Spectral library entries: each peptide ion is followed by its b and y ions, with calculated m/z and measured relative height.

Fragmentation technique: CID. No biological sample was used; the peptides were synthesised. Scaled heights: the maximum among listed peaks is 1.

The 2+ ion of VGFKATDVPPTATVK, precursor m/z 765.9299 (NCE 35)
246.1812 (0.010) "y_2", 304.1656 (0.019) "b_3", 347.2289 (0.018) "y_3", 357.2133 (0.005) "y_7^2", 360.1898 (0.094) "b_7^2", 418.2660 (0.015) "y_4", 432.2605 (0.085) "b_4", 458.2504 (0.017) "b_9^2", 464.2609 (0.009) "y_9^2", 503.2976 (0.130) "b_5"
519.3137 (0.012) "y_5", 550.3033 (0.030) "y_11^2", 557.3006 (0.031) "b_11^2", 604.3453 (0.086) "b_6", 614.3508 (0.139) "y_12^2", 616.3665 (0.063) "y_6", 643.3430 (0.015) "b_13^2", 687.8850 (0.091) "y_13^2", 692.8772 (0.071) "b_14^2", 713.4192 (1.000) "y_7"
716.3958 (0.075) "y_14^2", 719.3723 (0.369) "b_7", 812.4876 (0.446) "y_8", 818.4407 (0.589) "b_8", 915.4935 (0.038) "b_9", 927.5146 (0.157) "y_9", 1012.5462 (0.006) "b_10", 1028.5623 (0.399) "y_10", 1099.5994 (0.409) "y_11", 1113.5939 (0.020) "b_11"
1184.6310 (0.027) "b_12", 1227.6943 (0.031) "y_12", 1285.6787 (0.023) "b_13", 1374.7627 (0.002) "y_13", 1384.7471 (0.042) "b_14"

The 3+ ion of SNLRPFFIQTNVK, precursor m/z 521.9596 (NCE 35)
147.1128 (0.001) "y_1", 202.0822 (0.072) "b_2", 231.1396 (0.001) "y_4^2", 236.1373 (0.004) "b_4^2", 246.1812 (0.005) "y_2", 284.6637 (0.001) "b_5^2", 295.1689 (0.053) "y_5^2", 315.1663 (0.020) "b_3", 351.7109 (0.177) "y_6^2", 358.1979 (0.028) "b_6^2"
360.2242 (0.036) "y_3", 425.2451 (0.065) "y_7^2", 431.7321 (0.359) "b_7^2", 461.2718 (0.269) "y_4", 471.2674 (0.059) "b_4", 488.2742 (1.000) "b_8^2", 498.7793 (0.001) "y_8^2", 547.3057 (0.049) "y_9^2", 552.3035 (0.261) "b_9^2", 589.3304 (0.708) "y_5"
602.8273 (0.059) "b_10^2", 625.3562 (0.187) "y_10^2", 659.8488 (0.023) "b_11^2", 681.8983 (0.601) "y_11^2", 702.4145 (0.201) "y_6", 709.3830 (0.083) "b_12^2", 715.3886 (0.065) "b_6", 738.9197 (0.024) "y_12^2", 849.4828 (0.026) "y_7", 862.4570 (0.242) "b_7"
975.5411 (0.034) "b_8", 996.5513 (0.002) "y_8", 1093.6040 (0.002) "y_9", 1103.5996 (0.001) "b_9"

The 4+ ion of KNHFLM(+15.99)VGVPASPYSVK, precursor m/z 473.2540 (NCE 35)
147.1128 (0.012) "y_1", 167.1103 (0.002) "y_3^2", 176.4290 (0.003) "b_4^3", 214.1237 (0.008) "b_5^3", 243.1452 (0.012) "b_2", 246.1812 (0.007) "y_2", 263.1355 (0.015) "b_6^3", 264.1399 (0.005) "b_4^2", 296.1583 (0.008) "b_7^3", 297.1683 (0.360) "y_5^2"
315.1655 (0.044) "b_8^3", 320.6819 (0.062) "b_5^2", 333.2133 (0.041) "y_3", 340.6843 (0.198) "y_6^2", 348.1883 (0.024) "b_9^3", 376.2029 (0.021) "y_7^2", 380.2041 (0.010) "b_3", 380.5392 (0.196) "b_10^3", 394.1996 (0.083) "b_6^2", 404.2182 (0.084) "b_11^3"
424.7292 (0.340) "y_8^2", 433.2289 (0.474) "b_12^3", 443.7338 (0.044) "b_7^2", 472.2446 (0.017) "b_8^2", 474.2635 (0.004) "y_9^2", 496.2766 (0.071) "y_4", 502.7742 (0.012) "y_10^2", 521.7787 (1.000) "b_9^2", 527.2725 (0.021) "b_4", 549.9570 (0.035) "y_15^3"
552.3084 (0.013) "y_11^2", 570.3051 (0.036) "b_10^2", 581.9678 (0.020) "b_16^3", 593.3293 (0.400) "y_5", 605.8237 (0.611) "b_11^2", 625.8261 (0.033) "y_12^2", 640.3566 (0.069) "b_5", 649.3397 (0.422) "b_12^2", 680.3614 (0.118) "y_6", 682.3682 (0.019) "y_13^2"
751.3985 (0.020) "y_7", 779.3978 (0.003) "b_14^2", 787.3920 (0.006) "b_6", 848.4512 (0.031) "y_8", 886.4604 (0.002) "b_7", 943.4818 (0.005) "b_8", 1004.5411 (0.002) "y_10", 1042.5503 (0.006) "b_9"

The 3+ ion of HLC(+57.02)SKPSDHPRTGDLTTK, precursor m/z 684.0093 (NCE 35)
206.0941 (0.016) "b_3^2", 248.1605 (0.060) "y_2", 251.1503 (0.084) "b_2", 289.1632 (0.032) "y_5^2", 313.6576 (0.034) "b_5^2", 349.2082 (0.011) "y_3", 362.1840 (0.007) "b_6^2", 368.1978 (0.011) "y_7^2", 405.7000 (0.005) "b_7^2", 411.1809 (0.061) "b_3"
446.2484 (0.025) "y_8^2", 462.2922 (0.193) "y_4", 463.2134 (0.082) "b_8^2", 494.7747 (0.130) "y_9^2", 498.2129 (0.036) "b_4", 531.7429 (0.206) "b_9^2", 563.3042 (1.000) "y_10^2", 577.3192 (0.220) "y_5", 580.2693 (0.028) "b_10^2", 626.3079 (0.303) "b_5"
634.3406 (0.219) "y_6", 658.3198 (0.253) "b_11^2", 664.3337 (0.357) "y_12^2", 708.8437 (0.023) "b_12^2", 712.8600 (0.141) "y_13^2", 723.3607 (0.065) "b_6", 735.3883 (0.094) "y_7", 737.3544 (0.059) "b_13^2", 776.9075 (0.109) "y_14^2", 810.3927 (0.079) "b_7"
851.4099 (0.137) "b_15^2", 891.4894 (0.239) "y_8", 900.4389 (0.851) "y_16^2", 901.9338 (0.197) "b_16^2", 925.4196 (0.498) "b_8", 956.9809 (0.157) "y_17^2", 988.5422 (0.049) "y_9", 1062.4785 (0.085) "b_9", 1125.6011 (0.073) "y_10", 1240.6281 (0.008) "y_11"
1424.7129 (0.024) "y_13", 1552.8077 (0.023) "y_14"

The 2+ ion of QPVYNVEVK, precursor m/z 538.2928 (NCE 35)
226.1186 (0.008) "b_2", 246.1812 (0.270) "y_2", 325.1870 (0.003) "b_3", 375.2238 (0.500) "y_3", 376.2029 (0.171) "y_6^2", 425.7371 (0.750) "y_7^2", 474.2635 (0.600) "y_8^2", 474.2922 (0.600) "y_4", 488.2504 (0.017) "b_4", 588.3351 (0.714) "y_5"
602.2933 (0.004) "b_5", 701.3617 (0.036) "b_6", 751.3985 (1.000) "y_6", 830.4043 (0.105) "b_7", 850.4669 (0.151) "y_7", 929.4727 (0.190) "b_8", 947.5197 (0.026) "y_8"

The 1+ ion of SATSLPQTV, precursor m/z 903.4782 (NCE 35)
260.1241 (0.001) "b_3", 347.1561 (0.005) "b_4", 347.1925 (0.005) "y_3", 444.2453 (1.000) "y_4", 460.2402 (0.015) "b_5", 557.2930 (0.048) "b_6", 557.3293 (0.048) "y_5", 644.3614 (0.018) "y_6", 685.3515 (0.036) "b_7", 745.4091 (0.041) "y_7"
786.3992 (0.089) "b_8", 816.4462 (0.002) "y_8"

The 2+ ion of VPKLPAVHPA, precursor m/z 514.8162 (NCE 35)
187.1077 (0.268) "y_2", 197.1284 (0.108) "b_2", 268.1837 (0.008) "b_5^2", 296.1661 (0.020) "y_6^2", 324.1666 (0.082) "y_3", 325.2234 (0.148) "b_3", 353.2365 (0.013) "b_7^2", 416.7556 (0.506) "y_8^2", 421.7660 (0.267) "b_8^2", 423.2350 (0.056) "y_4"
438.3075 (0.494) "b_4", 465.2820 (0.846) "y_9^2", 470.2924 (1.000) "b_9^2", 494.2722 (0.101) "y_5", 535.3602 (0.022) "b_5", 591.3250 (0.863) "y_6", 606.3973 (0.025) "b_6", 704.4090 (0.302) "y_7", 705.4658 (0.180) "b_7", 832.5040 (0.119) "y_8"
842.5247 (0.462) "b_8", 929.5567 (0.019) "y_9", 939.5775 (0.016) "b_9"

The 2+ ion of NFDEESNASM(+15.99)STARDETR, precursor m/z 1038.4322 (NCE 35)
377.1456 (0.012) "b_3", 405.2092 (0.339) "y_3", 506.1881 (0.022) "b_4", 520.2361 (0.099) "y_4", 620.7830 (0.022) "y_11^2", 635.2308 (0.026) "b_5", 676.3373 (0.015) "y_5", 677.8044 (0.042) "y_12^2", 721.3204 (0.250) "y_13^2", 722.2628 (0.184) "b_6"
747.3744 (0.025) "y_6", 785.8417 (0.290) "y_14^2", 836.3057 (0.030) "b_7", 836.3312 (0.030) "b_15^2", 848.4221 (0.043) "y_7", 850.3630 (1.000) "y_15^2", 907.8765 (0.190) "y_16^2", 935.4541 (0.062) "y_8", 951.3763 (0.003) "b_17^2", 981.4107 (0.060) "y_17^2"
994.3748 (0.037) "b_9", 1082.4895 (0.007) "y_9", 1141.4103 (0.009) "b_10", 1169.5215 (0.025) "y_10", 1228.4423 (0.001) "b_11", 1240.5586 (0.022) "y_11", 1329.4900 (0.007) "b_12", 1354.6016 (0.003) "y_12", 1400.5271 (0.008) "b_13", 1441.6335 (0.006) "y_13"
1556.6282 (0.037) "b_14", 1570.6761 (0.001) "y_14", 1671.6552 (0.253) "b_15", 1800.6978 (0.233) "b_16", 1901.7454 (0.023) "b_17"

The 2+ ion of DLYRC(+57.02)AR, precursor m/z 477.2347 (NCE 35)
175.1190 (0.027) "y_1", 229.1183 (0.016) "b_2", 246.1561 (0.008) "y_2", 281.6476 (0.007) "y_4^2", 354.6603 (0.033) "b_5^2", 363.1792 (0.038) "y_5^2", 390.1789 (0.009) "b_6^2", 392.1816 (0.005) "b_3", 406.1867 (0.041) "y_3", 419.7213 (1.000) "y_6^2"
548.2827 (0.019) "b_4", 562.2878 (0.004) "y_4", 708.3134 (0.110) "b_5", 725.3511 (0.004) "y_5", 779.3505 (0.050) "b_6"

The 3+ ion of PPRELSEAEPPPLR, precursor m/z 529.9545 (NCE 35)
175.1190 (0.012) "y_1", 176.1106 (0.001) "b_3^2", 193.1315 (0.004) "y_3^2", 195.1128 (0.005) "b_2", 240.6319 (0.003) "b_4^2", 241.6579 (0.070) "y_4^2", 288.2030 (0.011) "y_2", 290.1843 (0.604) "y_5^2", 297.1739 (0.006) "b_5^2", 340.6899 (0.016) "b_6^2"
351.2139 (0.014) "b_3", 354.7056 (0.005) "y_6^2", 385.2558 (0.099) "y_3", 390.2242 (0.003) "y_7^2", 405.2112 (0.114) "b_7^2", 440.7298 (0.149) "b_8^2", 480.2565 (0.007) "b_4", 482.3085 (0.227) "y_4", 498.2614 (0.005) "y_9^2", 505.2511 (1.000) "b_9^2"
553.7775 (0.115) "b_10^2", 554.8035 (0.068) "y_10^2", 579.3613 (0.953) "y_5", 593.3406 (0.018) "b_5", 602.3038 (0.008) "b_11^2", 680.3726 (0.013) "b_6", 707.3723 (0.013) "b_13^2", 708.4039 (0.072) "y_6", 745.9017 (0.058) "y_13^2", 779.4410 (0.029) "y_7"
809.4152 (0.061) "b_7", 880.4523 (0.061) "b_8", 908.4836 (0.002) "y_8", 995.5156 (0.002) "y_9", 1009.4949 (0.223) "b_9", 1106.5476 (0.001) "b_10"

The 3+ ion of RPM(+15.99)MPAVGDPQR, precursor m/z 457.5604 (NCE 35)
152.0924 (0.001) "y_2^2", 175.1190 (0.026) "y_1", 200.6188 (0.060) "y_3^2", 201.1019 (0.060) "b_3^2", 254.1611 (0.009) "b_2", 258.1323 (0.016) "y_4^2", 266.6222 (0.007) "b_4^2", 286.6430 (0.025) "y_5^2", 303.1775 (0.010) "y_2", 315.1485 (0.040) "b_5^2"
336.1772 (0.092) "y_6^2", 350.6671 (0.086) "b_6^2", 371.6957 (0.010) "y_7^2", 400.2013 (0.503) "b_7^2", 400.2303 (0.503) "y_3", 401.1966 (0.075) "b_3", 420.2221 (0.050) "y_8^2", 428.7120 (0.097) "b_8^2", 485.7424 (0.015) "y_9^2", 486.2255 (0.150) "b_9^2"
515.2573 (0.069) "y_4", 532.2371 (0.037) "b_4", 534.7519 (0.018) "b_10^2", 572.2787 (0.336) "y_5", 598.7812 (1.000) "b_11^2", 607.7864 (0.020) "y_11^2", 629.2898 (0.039) "b_5", 671.3471 (0.067) "y_6", 700.3269 (0.143) "b_6", 742.3842 (0.011) "y_7"
799.3953 (0.030) "b_7", 839.4370 (0.002) "y_8", 856.4168 (0.004) "b_8", 971.4437 (0.010) "b_9", 1068.4965 (0.001) "b_10"

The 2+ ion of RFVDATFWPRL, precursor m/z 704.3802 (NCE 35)
288.2030 (0.013) "y_2", 295.1583 (0.100) "b_5^2", 304.1768 (0.007) "b_2", 359.7054 (0.002) "y_5^2", 385.2558 (0.057) "y_3", 403.2452 (0.039) "b_3", 410.2292 (0.018) "y_6^2", 503.2613 (0.011) "y_8^2", 512.2560 (0.009) "b_8^2", 518.2722 (0.996) "b_4"
571.3351 (0.085) "y_4", 626.3297 (0.031) "y_10^2", 638.8329 (0.263) "b_10^2", 690.3569 (0.062) "b_6", 718.4035 (0.014) "y_5", 819.4512 (0.054) "y_6", 837.4254 (0.119) "b_7", 890.4883 (1.000) "y_7", 1005.5153 (0.087) "y_8", 1023.5047 (0.279) "b_8"
1104.5836 (0.053) "y_9", 1120.5575 (0.029) "b_9", 1251.6521 (0.111) "y_10"

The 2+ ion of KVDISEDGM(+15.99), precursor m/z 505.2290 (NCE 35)
166.0532 (0.134) "y_1", 223.0747 (0.100) "y_2", 228.1707 (0.054) "b_2", 272.1605 (0.001) "b_5^2", 338.1017 (0.158) "y_3", 343.1976 (0.115) "b_3", 394.1953 (0.015) "b_7^2", 456.2816 (1.000) "b_4", 467.1442 (0.224) "y_4", 543.3137 (0.240) "b_5"
554.1763 (0.806) "y_5", 667.2603 (0.201) "y_6", 672.3563 (0.348) "b_6", 782.2873 (0.115) "y_7", 787.3832 (0.165) "b_7", 844.4047 (0.217) "b_8", 881.3557 (0.009) "y_8"

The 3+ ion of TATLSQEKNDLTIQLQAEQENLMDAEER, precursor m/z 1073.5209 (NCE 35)
304.1616 (0.035) "y_2", 387.2238 (0.021) "b_4", 430.2296 (0.049) "b_8^2", 432.2000 (0.007) "y_7^2", 433.2041 (0.162) "y_3", 474.2558 (0.020) "b_5", 487.2511 (0.004) "b_9^2", 489.2215 (0.016) "y_8^2", 504.2412 (0.329) "y_4", 544.7646 (0.031) "b_10^2"
601.3066 (0.066) "b_11^2", 602.3144 (0.062) "b_6", 619.2682 (0.810) "y_5", 651.8304 (0.043) "b_12^2", 682.2933 (0.038) "y_11^2", 708.3724 (0.109) "b_13^2", 731.3570 (0.074) "b_7", 750.3087 (0.830) "y_6", 772.4017 (0.196) "b_14^2", 828.9438 (0.361) "b_15^2"
838.3832 (0.250) "y_14^2", 859.4520 (0.068) "b_8", 863.3928 (0.416) "y_7", 902.4125 (0.529) "y_15^2", 928.4916 (0.810) "b_17^2", 958.9545 (0.205) "y_16^2", 973.4949 (0.100) "b_9", 977.4357 (0.761) "y_8", 993.0129 (0.269) "b_18^2", 1009.4784 (1.000) "y_17^2"
1057.0422 (0.306) "b_19^2", 1088.5219 (0.173) "b_10", 1106.4783 (0.515) "y_9", 1123.5339 (0.024) "y_19^2", 1178.5850 (0.235) "b_21^2", 1180.5554 (0.037) "y_20^2", 1201.6060 (0.459) "b_11", 1235.1270 (0.800) "b_22^2", 1244.6028 (0.167) "y_21^2", 1302.6536 (0.339) "b_12"
1358.1608 (0.546) "b_24^2", 1363.5795 (0.456) "y_11", 1373.1534 (0.081) "y_23^2", 1415.7377 (0.790) "b_13", 1416.6694 (0.463) "y_24^2", 1434.6166 (0.557) "y_12", 1473.2114 (0.041) "y_25^2", 1522.7219 (0.141) "b_27^2", 1523.7354 (0.230) "y_26^2", 1543.7963 (0.245) "b_14"
1559.2539 (0.030) "y_27^2", 1562.6752 (0.228) "y_13", 1656.8802 (0.130) "b_15", 1675.7592 (0.108) "y_14", 1784.9388 (0.057) "b_16", 1803.8177 (0.109) "y_15", 1855.9760 (0.053) "b_17", 1916.9019 (0.002) "y_16", 1985.0186 (0.017) "b_18"